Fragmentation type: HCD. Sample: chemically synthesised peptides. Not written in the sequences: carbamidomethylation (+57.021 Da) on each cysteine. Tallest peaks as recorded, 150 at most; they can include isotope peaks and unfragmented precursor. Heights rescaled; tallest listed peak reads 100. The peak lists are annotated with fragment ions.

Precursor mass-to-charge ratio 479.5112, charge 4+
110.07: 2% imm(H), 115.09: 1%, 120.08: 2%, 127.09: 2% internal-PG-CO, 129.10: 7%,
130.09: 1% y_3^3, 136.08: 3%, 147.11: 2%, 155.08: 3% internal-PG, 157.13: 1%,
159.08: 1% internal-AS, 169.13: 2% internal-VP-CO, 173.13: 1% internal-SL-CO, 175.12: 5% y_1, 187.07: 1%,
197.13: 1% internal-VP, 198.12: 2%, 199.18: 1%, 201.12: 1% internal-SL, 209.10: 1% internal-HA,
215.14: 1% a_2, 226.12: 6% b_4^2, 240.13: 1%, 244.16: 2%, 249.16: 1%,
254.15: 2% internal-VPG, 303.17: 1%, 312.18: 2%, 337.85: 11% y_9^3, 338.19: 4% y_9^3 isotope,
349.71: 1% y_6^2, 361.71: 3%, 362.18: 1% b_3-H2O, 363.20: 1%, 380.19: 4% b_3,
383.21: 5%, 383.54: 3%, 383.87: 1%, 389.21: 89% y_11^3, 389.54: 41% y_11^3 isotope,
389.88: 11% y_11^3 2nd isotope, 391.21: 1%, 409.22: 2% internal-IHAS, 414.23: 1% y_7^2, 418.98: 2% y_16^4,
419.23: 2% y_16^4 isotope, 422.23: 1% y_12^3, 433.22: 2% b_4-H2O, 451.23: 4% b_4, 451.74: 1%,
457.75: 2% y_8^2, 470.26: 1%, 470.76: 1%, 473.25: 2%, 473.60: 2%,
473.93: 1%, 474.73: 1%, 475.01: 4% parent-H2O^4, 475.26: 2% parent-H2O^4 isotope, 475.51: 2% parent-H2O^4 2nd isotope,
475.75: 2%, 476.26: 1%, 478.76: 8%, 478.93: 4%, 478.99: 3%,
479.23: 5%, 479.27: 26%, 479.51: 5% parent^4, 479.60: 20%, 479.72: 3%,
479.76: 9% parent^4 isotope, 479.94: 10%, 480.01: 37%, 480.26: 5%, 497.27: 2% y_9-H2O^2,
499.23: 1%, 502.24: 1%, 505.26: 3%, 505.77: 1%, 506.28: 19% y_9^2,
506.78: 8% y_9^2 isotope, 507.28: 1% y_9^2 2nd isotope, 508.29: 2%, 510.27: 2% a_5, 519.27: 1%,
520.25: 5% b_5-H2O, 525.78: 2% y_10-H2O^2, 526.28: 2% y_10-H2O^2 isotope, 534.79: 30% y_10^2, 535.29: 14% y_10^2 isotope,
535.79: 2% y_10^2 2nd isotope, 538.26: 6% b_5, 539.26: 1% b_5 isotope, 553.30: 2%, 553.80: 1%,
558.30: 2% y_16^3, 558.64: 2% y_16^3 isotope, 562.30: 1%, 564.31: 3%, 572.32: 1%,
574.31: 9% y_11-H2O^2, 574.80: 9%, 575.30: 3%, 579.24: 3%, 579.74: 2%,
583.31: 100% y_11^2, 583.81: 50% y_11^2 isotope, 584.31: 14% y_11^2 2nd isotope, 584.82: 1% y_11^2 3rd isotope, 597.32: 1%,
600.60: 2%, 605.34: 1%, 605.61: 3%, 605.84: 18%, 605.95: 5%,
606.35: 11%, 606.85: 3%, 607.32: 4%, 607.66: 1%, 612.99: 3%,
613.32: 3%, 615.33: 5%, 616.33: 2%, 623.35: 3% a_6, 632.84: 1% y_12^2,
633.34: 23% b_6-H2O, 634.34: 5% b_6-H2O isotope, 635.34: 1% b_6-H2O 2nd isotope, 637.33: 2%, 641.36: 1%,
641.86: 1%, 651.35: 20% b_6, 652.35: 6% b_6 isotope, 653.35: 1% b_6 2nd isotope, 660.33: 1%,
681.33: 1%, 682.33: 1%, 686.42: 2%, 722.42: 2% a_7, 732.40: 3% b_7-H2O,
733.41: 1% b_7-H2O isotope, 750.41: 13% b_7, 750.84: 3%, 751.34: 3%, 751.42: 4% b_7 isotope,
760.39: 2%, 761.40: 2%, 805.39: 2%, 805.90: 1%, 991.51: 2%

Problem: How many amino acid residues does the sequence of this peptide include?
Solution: Residue count: 18.

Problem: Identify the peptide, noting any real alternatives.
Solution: {"EIHASLVPGPSERPGGRR": "very high, 99%"}